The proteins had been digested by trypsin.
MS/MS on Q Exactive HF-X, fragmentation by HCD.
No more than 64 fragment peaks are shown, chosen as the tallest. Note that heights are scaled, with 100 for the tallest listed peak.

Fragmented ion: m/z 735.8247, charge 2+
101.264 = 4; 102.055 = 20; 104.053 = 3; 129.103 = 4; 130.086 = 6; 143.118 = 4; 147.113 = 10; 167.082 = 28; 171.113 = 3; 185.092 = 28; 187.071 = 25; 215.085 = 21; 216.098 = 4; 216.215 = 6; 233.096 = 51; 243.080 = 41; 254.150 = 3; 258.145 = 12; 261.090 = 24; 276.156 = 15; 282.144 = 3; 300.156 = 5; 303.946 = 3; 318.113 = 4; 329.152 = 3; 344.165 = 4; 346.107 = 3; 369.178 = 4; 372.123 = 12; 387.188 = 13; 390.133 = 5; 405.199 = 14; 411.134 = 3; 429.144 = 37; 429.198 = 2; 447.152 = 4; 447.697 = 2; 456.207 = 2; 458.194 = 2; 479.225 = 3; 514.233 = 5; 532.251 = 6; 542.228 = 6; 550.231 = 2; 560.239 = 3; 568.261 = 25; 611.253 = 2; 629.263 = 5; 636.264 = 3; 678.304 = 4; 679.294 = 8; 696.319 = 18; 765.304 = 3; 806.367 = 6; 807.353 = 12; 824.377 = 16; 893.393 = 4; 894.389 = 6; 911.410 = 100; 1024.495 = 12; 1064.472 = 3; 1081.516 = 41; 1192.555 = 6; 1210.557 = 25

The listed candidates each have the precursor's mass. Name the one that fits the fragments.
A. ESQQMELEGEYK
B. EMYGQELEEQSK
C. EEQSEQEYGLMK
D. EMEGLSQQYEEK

(D)

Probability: 0.99
What each peak is:
- y(1), 147.113
- y(2), 276.156
- y(3), 405.199
- y(4), 568.261
- y(5), 696.319
- y(6), 824.377
- y(7), 911.410
- y(7)++, 456.207
- y(8), 1024.495
- y(9), 1081.516
- y(10), 1210.557
- b(2), 261.090
- b(3), 390.133
- b(4), 447.152
- b(5), 560.239
- y(1)-H2O, 129.103
- y(1)-NH3, 130.086
- y(2)-H2O, 258.145
- y(3)-H2O, 387.188
- y(5)-H2O, 678.304
- y(5)-NH3, 679.294
- y(6)-H2O, 806.367
- y(6)-NH3, 807.353
- y(7)-H2O, 893.393
- y(7)-NH3, 894.389
- y(7)-NH3++, 447.697
- y(9)-H2O++, 532.251
- y(10)-H2O, 1192.555
- b(2)-H2O, 243.080
- b(3)-H2O, 372.123
- b(4)-H2O, 429.144
- b(5)-H2O, 542.228
- b(6)-H2O, 629.263
- a(1), 102.055
- a(2), 233.096
- int(GL-CO), 143.118
- int(GL), 171.113
- int(EG), 187.071
- int(SQ), 216.098
- int(EGL-H2O), 282.144
- int(EGL), 300.156
- int(MEG), 318.113
- imm M, 104.053